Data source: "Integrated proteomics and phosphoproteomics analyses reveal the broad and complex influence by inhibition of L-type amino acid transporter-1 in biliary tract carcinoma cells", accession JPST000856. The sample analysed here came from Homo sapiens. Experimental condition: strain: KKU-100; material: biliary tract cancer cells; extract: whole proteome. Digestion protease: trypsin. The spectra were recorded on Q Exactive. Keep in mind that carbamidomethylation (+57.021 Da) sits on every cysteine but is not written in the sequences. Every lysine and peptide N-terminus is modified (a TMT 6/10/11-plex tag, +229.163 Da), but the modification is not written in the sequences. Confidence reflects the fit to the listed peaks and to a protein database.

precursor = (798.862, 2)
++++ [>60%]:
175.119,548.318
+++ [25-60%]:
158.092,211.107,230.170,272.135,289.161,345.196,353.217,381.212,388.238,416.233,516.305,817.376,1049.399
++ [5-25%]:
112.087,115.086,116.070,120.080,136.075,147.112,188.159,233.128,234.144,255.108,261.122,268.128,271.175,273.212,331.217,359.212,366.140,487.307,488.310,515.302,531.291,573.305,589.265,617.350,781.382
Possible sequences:
#1 EDDCGQDPYIR, probability 0.90
Chemical formula: C63[13C]4H102N17[15N]O25S | Calculated mass: 1595.7089 Da | Intensity explained: 37% | Cleavages seen: 4 of 10 | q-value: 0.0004 | Protein match: Uroporphyrinogen-III synthase (Mgu, P10746) | Protein positions: 11-21 | Species: Homo sapiens | Order taken from the database: C4-D7, P8-I10
Fragment matches: 175.119 y1; 548.318 y4; 359.212 b1; 589.265 b3; 1049.399 b7; 158.092 y1-17; 271.175 y2-17; 531.291 y4-17; 331.217 a1; 112.087 imm R-17; 136.075 imm Y; 230.170 cleaved tag